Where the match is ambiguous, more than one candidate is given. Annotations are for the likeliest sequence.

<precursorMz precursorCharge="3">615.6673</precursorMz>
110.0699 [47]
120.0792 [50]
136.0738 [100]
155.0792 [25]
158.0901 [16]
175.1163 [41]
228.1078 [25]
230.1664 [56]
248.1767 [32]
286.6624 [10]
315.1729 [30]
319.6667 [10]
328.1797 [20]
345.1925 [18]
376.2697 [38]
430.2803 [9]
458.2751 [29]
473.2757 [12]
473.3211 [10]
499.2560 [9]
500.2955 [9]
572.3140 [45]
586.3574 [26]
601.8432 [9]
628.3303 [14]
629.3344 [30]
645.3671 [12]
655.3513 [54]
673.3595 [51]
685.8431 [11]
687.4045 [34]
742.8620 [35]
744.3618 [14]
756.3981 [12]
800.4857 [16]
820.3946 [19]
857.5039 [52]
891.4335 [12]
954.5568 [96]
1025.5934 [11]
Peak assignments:
175.1163,y1
473.2757,y4
586.3574,y5
687.4045,y6
800.4857,y7
857.5039,y8
954.5568,y9
1025.5934,y10
345.1925,b1
458.2751,b2
572.3140,b3
673.3595,b4
820.3946,b5
891.4335,b6
158.0901,y1-17
628.3303,y12-18^2+
685.8431,y13-17^2+
655.3513,b4-18
756.3981,b5-64
430.2803,a2
645.3671,a4
155.0792,internal-PG
230.1664,cleaved tag
Best match: [TMT6plex]-DLNTM[Oxidation]APGLTIQAVR
Chance of being right: 99%
Mods: a TMT 6/10/11-plex tag on the N-terminus and oxidation on M5
Bond coverage: 12 of 14
Protein match: Erlin-1 (Erlin1, Q91X78)
Precursor neutral mass: 1843.980 Da

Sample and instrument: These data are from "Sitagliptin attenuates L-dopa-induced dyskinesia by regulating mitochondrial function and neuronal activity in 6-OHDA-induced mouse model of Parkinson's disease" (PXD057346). Sample from Mus musculus. Experimental condition: run type: fraction series; material: striatum; mixed conditions: vehicle + L-dopa and sitagliptin + L-dopa; fraction: fraction 09. Proteolytic enzyme: trypsin. Precursors were fragmented using HCD; instrument: Orbitrap Exploris 240.